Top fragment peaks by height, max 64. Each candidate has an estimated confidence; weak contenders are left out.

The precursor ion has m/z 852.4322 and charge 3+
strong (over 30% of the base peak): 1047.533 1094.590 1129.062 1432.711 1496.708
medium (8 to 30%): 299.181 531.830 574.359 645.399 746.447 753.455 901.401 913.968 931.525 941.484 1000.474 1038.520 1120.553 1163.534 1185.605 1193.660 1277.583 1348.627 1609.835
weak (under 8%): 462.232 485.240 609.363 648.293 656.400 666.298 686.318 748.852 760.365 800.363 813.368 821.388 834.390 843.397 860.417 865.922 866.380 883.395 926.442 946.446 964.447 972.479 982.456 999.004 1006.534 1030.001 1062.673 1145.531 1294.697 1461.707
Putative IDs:
* GQIYPDGSKSNNTVYNATAGGIISK: 99%
Theoretical neutral mass: 2554.2663 Da; Precursor mass error: +3.3 ppm; Share of listed intensity explained: 56%; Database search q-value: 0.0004; Observed mass: 2554.275 Da
Identified fragments:
m/z 462.232: b4
m/z 485.240: PDGSK internal
m/z 574.359: y6
m/z 645.399: y7
m/z 746.447: y8
m/z 800.363: b8-H2O
m/z 931.525: y10
m/z 941.484: y19++
m/z 982.456: b19-H2O++
m/z 999.004: y20++
m/z 1038.520: y21-H2O++
m/z 1047.533: y21++
m/z 1094.590: y11
m/z 1120.553: y22-NH3++
m/z 1129.062: y22++
m/z 1185.605: y23++
m/z 1193.660: y12
m/z 1294.697: y13
m/z 1461.707: b14
m/z 1609.835: y16

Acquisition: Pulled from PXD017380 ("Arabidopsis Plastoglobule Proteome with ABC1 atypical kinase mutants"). Taxon: Arabidopsis thaliana. Conditions of this sample: strain: Col-0; time: 2.5 weeks growth; medium: soil, 16 hour photoperiod. The proteins had been digested by trypsin. Which instrument? Q Exactive.